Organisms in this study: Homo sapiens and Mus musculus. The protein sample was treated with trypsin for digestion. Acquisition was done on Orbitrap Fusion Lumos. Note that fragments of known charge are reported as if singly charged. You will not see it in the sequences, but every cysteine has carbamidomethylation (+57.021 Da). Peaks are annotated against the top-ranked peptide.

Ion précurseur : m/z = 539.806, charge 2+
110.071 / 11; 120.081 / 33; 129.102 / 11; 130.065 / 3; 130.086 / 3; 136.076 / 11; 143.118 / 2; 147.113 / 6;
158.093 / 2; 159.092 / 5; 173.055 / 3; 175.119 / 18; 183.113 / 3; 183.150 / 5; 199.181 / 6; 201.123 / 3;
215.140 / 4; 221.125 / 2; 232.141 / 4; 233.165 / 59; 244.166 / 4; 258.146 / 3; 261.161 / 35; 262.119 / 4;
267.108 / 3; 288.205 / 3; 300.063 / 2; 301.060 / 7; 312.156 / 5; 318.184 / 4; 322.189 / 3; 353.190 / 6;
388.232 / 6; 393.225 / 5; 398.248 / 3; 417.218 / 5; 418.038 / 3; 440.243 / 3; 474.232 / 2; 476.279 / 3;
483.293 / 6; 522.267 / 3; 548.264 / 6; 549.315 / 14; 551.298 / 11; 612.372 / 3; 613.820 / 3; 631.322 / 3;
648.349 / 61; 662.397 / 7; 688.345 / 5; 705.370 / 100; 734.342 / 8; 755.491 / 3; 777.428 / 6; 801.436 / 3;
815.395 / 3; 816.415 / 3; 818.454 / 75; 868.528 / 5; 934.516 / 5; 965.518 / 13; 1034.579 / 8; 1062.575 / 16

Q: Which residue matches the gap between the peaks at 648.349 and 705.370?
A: Subtraction gives 57.021, which matches the residue mass of glycine (G) (57.021).

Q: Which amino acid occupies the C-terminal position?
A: Arginine (R)

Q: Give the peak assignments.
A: 175.119 is y1 +R, 232.141 is y2 +G, 388.232 is y3 +K(fo), 551.298 is y4 +Y, 648.349 is y5 +P, 705.370 is y6 +G, 353.190 is y6^2, 818.454 is y7 +L, 965.518 is y8 +F, 261.161 is b2 +LF, 158.093 is y1-NH3, 631.322 is y5-NH3, 688.345 is y6-NH3, 801.436 is y7-NH3, 233.165 is a2, 318.184 is internal FLG, 417.218 is internal PYK(fo), 120.081 is immonium F, 136.076 is immonium Y

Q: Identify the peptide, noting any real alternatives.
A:
1. LFLGPYK(fo)GR | 90%

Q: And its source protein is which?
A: Protein O-GlcNAcase (OGA, O60502, Homo sapiens), residues 291 to 299 (other genes whose proteins hold it: 1).

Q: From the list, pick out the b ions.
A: b2.

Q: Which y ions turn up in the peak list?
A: y1, y2, y3, y4, y5, y6, y7 and y8.

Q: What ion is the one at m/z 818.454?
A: m/z 818.454 is due to y7, that is, the last 7 residues (LGPYKGR), charge 1+.